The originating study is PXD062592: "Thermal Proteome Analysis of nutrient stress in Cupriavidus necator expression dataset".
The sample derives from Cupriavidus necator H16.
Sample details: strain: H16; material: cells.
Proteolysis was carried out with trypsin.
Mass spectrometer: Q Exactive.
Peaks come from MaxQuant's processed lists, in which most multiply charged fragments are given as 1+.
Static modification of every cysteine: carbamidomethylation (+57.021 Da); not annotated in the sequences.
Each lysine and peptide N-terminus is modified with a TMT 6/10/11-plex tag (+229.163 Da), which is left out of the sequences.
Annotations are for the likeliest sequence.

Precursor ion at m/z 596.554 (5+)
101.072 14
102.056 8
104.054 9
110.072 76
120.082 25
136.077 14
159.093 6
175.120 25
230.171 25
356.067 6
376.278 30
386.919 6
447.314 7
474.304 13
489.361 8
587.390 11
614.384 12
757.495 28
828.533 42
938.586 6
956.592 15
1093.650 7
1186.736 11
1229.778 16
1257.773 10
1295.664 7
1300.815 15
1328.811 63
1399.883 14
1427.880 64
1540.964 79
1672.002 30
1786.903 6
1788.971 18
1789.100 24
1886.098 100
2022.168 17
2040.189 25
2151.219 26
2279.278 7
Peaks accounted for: immonium Q = 101.07 | immonium M = 104.05 | immonium H = 110.07 | y1 = 175.12 | cleaved tag = 230.17 | y4 = 474.30 | y5 = 587.39 | b3 = 614.38 | y7 = 757.50 | y8 = 828.53 | y9-H2O = 938.59 | y9 = 956.59 | y10 = 1093.65 | b6 = 1186.74 | a7 = 1229.78 | b7 = 1257.77 | a8 = 1300.82 | b8 = 1328.81 | a9 = 1399.88 | b9 = 1427.88 | b10 = 1540.96 | b11 = 1672.00 | b13 = 1886.10 | b15 = 2151.22 | b17 = 2279.28
ID: RLDKSQAAVLMVDHQAGLLSLVR - high
Chemical formula: C125[13C]8H230N36[15N]2O36S
Calculated monoisotopic mass: 2977.7265 Da
Explained intensity: 78%
Neutral mass: 2977.734 Da
Residues whose order the peaks leave open: R1-D3, K4-Q6, V12-D13, S20-V22